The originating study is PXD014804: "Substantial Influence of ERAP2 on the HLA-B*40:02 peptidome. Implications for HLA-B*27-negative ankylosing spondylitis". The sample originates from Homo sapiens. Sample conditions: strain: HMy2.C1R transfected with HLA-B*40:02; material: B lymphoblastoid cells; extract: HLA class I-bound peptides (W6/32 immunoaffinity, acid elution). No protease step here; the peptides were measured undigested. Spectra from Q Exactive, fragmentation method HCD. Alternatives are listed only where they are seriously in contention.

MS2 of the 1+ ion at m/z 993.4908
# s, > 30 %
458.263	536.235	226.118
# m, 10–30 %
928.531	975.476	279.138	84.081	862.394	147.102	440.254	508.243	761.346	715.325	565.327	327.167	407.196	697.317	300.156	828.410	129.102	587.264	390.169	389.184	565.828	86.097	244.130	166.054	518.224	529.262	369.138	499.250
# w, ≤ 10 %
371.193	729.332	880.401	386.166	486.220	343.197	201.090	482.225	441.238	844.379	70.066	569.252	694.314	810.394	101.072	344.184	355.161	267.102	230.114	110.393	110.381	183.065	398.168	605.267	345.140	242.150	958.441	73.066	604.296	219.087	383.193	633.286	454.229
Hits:
- KDYEPQTI (99%)
PTMs: none
Molecular formula: C44H68N10O16
Precursor error: +2.1 ppm
Bonds covered: 6 of 7
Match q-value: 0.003
Species: Homo sapiens
Observed mass: 992.484 Da
Residues the ladder does not order: K1-D2
Peak assignments:
| m/z | ion |
|---|---|
| 458.263 | y4 |
| 536.235 | b4 |
| 975.476 | prec-H2O |
| 84.081 | K-NH3 immonium |
| 862.394 | b7 |
| 440.254 | y4-H2O |
| 761.346 | b6 |
| 327.167 | internal PQT |
| 407.196 | b3 |
| 390.169 | internal YEP |
| 86.097 | L/I immonium |
| 244.130 | b2 |
| 518.224 | b4-H2O |
| 343.197 | y3-H2O |
| 441.238 | y4-NH3 |
| 844.379 | b7-H2O |
| 70.066 | P immonium |
| 101.072 | Q immonium |
| 355.161 | internal EPQ |
| 633.286 | b5 |
Further peaks fit a co-eluting peptide: AEVADTQLM(ox), 1+, precursor 993.46. Ions: y1 166.054, y2 279.138, b3 300.156, b4 371.193, b5 486.220, y4 508.243, b6 587.264, b7 715.325, b8 828.410